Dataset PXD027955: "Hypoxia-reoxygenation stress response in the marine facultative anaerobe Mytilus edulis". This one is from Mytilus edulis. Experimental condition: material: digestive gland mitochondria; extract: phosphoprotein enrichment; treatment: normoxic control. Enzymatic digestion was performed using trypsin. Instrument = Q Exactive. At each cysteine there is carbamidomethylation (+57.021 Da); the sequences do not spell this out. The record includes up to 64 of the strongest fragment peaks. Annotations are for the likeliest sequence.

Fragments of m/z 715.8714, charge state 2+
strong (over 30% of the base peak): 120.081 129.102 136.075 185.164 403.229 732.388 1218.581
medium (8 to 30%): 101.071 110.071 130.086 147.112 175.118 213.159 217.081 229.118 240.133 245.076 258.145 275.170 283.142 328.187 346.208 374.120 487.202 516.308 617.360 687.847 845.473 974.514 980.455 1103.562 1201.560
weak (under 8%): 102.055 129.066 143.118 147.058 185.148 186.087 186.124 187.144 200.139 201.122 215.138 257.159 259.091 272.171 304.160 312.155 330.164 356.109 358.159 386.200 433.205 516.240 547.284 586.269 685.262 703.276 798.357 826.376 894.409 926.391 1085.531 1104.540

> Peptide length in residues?
13 residues long.

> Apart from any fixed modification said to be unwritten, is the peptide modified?
Nope.

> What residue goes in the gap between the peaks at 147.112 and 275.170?
The observed gap, 128.058, agrees with the residue mass of glutamine (Q), 128.059.

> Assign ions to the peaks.
y(1) +K = 147.112, y(2) +Q = 275.170, y(3) +A = 346.208, y(4) +G = 403.229, y(5) +I = 516.308, y(6) +T = 617.360, y(7) +D = 732.388, y(8) +L = 845.473, y(9) +E = 974.514, y(10) +E = 1103.562, y(11) +D = 1218.581, b(2) +VI = 213.159, b(3) +D = 328.187, b(5) +EE = 586.269, b(10) = 1085.531, y(1)-18 = 129.102, y(1)-17 = 130.086, y(2)-18 = 257.159, y(2)-17 = 258.145, y(4)-17 = 386.200, y(11)-17 = 1201.560, a(2) = 185.164, GA internal = 129.066, TI-28 internal = 187.144, ID-28 internal = 201.122, TI internal = 215.138, DT internal = 217.081, ID internal = 229.118, DE internal = 245.076, EE internal = 259.091, LDT-18 internal = 312.155, LDT internal = 330.164, DEE-18 internal = 356.109, IDE internal = 358.159, DEE internal = 374.120, IDEE internal = 487.202, immonium Q = 101.071, immonium E = 102.055

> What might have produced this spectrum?
- VIDEELDTIGAQK [0.99]